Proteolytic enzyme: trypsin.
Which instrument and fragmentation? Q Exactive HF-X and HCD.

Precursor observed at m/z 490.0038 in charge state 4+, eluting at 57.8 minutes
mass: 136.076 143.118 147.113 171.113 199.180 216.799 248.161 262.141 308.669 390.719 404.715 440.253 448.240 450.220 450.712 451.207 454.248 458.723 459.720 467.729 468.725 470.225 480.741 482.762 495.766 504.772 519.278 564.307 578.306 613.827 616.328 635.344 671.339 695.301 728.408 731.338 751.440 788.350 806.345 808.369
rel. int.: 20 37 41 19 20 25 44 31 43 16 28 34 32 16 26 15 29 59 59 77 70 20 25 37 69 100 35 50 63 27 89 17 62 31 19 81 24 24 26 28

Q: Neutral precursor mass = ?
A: The calculation (m/z − 1.00728) × 4 returns 1955.986 Da.

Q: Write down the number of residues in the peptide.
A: 18 residues.

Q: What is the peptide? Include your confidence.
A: RSRGFGFVTFADPASVDK
Confidence: 99%

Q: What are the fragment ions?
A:
  147.113 y(1)
  262.141 y(2)
  448.240 y(4)
  519.278 y(5)
  616.328 y(6)
  308.669 y(6)++
  404.715 b(7)++
  454.248 b(8)++
  504.772 b(9)++
  578.306 b(10)++
  613.827 b(11)++
  671.339 b(12)++
  495.766 b(9)-H2O++
  470.225 internal PASVD

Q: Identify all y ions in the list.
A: y1, y2, y4, y5 and y6.

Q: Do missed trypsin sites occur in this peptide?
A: missed=2; after R1 and R3.

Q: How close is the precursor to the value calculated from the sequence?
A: The calculated value is m/z 490.0036, and the resulting error is +0.4 ppm.